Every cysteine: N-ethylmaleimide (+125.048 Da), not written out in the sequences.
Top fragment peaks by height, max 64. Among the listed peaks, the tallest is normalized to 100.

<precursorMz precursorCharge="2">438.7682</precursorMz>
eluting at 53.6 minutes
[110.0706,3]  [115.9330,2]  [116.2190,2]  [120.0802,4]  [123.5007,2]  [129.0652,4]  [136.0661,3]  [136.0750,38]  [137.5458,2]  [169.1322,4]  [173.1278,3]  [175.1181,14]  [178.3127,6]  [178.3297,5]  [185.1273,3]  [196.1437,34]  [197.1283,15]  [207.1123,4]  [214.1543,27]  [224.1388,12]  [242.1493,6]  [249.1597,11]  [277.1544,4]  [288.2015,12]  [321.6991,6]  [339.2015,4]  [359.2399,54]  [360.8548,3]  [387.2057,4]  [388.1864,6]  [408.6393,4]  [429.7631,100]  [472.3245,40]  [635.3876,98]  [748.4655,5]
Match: QIYLAIR - near certain, 99%
PTMs: none
Theoretical neutral mass: 875.5229 Da
Intensity explained: 80%
Observed mass: 875.522 Da
Interpreted peaks:
[110.0706,3](n/a)  [115.9330,2](n/a)  [116.2190,2](n/a)  [120.0802,4](n/a)  [123.5007,2](n/a)  [129.0652,4](n/a)  [136.0661,3](n/a)  [136.0750,38](Imm-Y)  [137.5458,2](n/a)  [169.1322,4](n/a)  [173.1278,3](n/a)  [175.1181,14](y1+)  [178.3127,6](n/a)  [178.3297,5](n/a)  [185.1273,3](int. LA)  [196.1437,34](n/a)  [197.1283,15](n/a)  [207.1123,4](n/a)  [214.1543,27](a2+)  [224.1388,12](b2-H2O+)  [242.1493,6](b2+)  [249.1597,11](int. IY-CO)  [277.1544,4](int. IY)  [288.2015,12](y2+)  [321.6991,6](n/a)  [339.2015,4](n/a)  [359.2399,54](y3+)  [360.8548,3](n/a)  [387.2057,4](b3-H2O+)  [388.1864,6](b3-NH3+)  [408.6393,4](n/a)  [429.7631,100](precursor-H2O++)  [472.3245,40](y4+)  [635.3876,98](y5+)  [748.4655,5](y6+)

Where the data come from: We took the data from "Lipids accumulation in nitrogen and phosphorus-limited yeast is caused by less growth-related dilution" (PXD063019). The study's record names Yarrowia lipolytica and Rhodotorula toruloides. Sample conditions: strain: IFO0880; material: cells; method: label-free data-dependent acquisition, Orbitrap Fusion Lumos. Enzyme: trypsin. Note that fragmentation was by HCD.